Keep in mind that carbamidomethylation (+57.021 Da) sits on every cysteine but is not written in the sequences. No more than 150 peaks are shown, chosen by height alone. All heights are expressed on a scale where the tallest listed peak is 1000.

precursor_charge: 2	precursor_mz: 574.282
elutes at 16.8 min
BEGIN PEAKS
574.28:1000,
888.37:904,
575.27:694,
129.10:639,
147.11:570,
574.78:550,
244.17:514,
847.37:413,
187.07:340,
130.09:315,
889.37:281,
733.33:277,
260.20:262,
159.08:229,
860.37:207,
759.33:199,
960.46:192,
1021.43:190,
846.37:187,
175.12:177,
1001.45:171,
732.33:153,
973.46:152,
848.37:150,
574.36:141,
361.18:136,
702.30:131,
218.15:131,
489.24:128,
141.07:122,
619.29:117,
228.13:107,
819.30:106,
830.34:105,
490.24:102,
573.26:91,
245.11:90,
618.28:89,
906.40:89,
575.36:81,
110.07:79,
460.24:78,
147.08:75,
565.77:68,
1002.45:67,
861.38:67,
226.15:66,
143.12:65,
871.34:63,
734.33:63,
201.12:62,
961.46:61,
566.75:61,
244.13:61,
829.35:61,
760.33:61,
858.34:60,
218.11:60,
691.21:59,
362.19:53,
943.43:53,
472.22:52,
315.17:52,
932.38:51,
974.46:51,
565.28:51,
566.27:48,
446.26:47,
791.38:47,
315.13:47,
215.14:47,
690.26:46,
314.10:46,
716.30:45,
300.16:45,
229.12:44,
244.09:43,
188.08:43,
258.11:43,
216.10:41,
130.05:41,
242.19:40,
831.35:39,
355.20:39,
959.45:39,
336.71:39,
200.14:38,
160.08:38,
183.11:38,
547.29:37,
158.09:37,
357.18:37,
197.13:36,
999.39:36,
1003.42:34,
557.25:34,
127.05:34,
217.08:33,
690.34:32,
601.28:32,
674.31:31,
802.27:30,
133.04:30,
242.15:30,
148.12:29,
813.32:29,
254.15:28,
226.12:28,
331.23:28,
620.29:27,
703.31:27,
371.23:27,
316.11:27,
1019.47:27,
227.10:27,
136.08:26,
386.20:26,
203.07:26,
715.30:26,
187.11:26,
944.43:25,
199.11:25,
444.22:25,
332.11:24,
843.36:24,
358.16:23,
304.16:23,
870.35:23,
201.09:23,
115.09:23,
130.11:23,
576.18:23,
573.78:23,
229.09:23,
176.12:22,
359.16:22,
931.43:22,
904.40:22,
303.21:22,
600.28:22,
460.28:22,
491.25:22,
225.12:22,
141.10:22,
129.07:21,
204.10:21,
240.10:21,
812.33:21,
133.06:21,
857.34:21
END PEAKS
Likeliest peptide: RSEAEEGEIK
Chance of being right: 0.95
Mods: none
Elemental formula: C46H78N14O20
Calculated monoisotopic mass: 1146.5517 Da
Intensity explained: 42%
Source protein: Erythrocyte membrane protein band 4.1 like 1 (EPB41L1, A0A3Q1MGI4)
Taxon: Bos taurus
Neutral mass: 1146.549 Da
Order not fixed by the main ion series: R1-A4
Fragment ions:
129.10 → y(1)-H2O
130.09 → y(1)-NH3
130.11 → y(1)-H2O M+1
147.11 → y(1)
148.12 → y(1) M+1
242.19 → y(2)-H2O
260.20 → y(2)
300.16 → internal GEI
316.11 → internal EEG
371.23 → y(3)-H2O
444.22 → b(4)
446.26 → y(4)
565.28 → p-H2O++
565.77 → p-NH3++
566.27 → p-NH3++ M+1
574.28 → p++
574.78 → p++ M+1
674.31 → a(6)
702.30 → b(6)
703.31 → b(6) M+1
759.33 → b(7)
760.33 → b(7) M+1
860.37 → a(8)
861.38 → a(8) M+1
870.35 → b(8)-H2O
871.34 → b(8)-NH3
888.37 → b(8)
889.37 → b(8) M+1
973.46 → a(9)
974.46 → a(9) M+1
1001.45 → b(9)
1002.45 → b(9) M+1
Probable co-eluting peptide: KDDTDDEIAK, charge 2, m/z 575.27; its peaks: y(2) 218.15, b(2) 244.13, y(3) 331.23, b(3) 359.16, y(4) 460.28, b(6) 690.26, y(7) 791.38, b(7) 819.30, y(8) 906.40, b(9) 1003.42, y(9) 1021.43

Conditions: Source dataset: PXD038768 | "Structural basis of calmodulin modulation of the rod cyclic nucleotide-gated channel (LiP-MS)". Species sampled: Bos taurus. Experimental condition: material: rod outer segment membranes. Peptides were produced with trypsin as the protease. Measured on Orbitrap Exploris 480 (HCD).